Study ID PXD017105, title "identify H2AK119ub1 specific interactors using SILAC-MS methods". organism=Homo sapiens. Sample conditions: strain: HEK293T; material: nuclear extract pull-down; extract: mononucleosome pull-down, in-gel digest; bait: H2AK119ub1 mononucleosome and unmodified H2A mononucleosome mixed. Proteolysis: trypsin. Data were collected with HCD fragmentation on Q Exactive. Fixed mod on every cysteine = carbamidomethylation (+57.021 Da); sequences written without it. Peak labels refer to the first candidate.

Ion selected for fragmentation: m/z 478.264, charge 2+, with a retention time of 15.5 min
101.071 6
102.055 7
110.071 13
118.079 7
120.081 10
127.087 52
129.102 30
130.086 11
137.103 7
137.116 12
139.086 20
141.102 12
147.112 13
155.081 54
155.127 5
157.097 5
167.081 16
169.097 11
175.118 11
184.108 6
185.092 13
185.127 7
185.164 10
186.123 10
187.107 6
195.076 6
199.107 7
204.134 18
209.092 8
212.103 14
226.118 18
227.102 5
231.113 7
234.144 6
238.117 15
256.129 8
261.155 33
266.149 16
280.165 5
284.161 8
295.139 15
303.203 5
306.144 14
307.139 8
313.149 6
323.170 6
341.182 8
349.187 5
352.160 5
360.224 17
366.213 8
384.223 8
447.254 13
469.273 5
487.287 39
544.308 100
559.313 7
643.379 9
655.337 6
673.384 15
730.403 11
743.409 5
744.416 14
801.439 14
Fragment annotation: no assignments
Possible identities: no reliable match
Measured neutral mass: 954.513 Da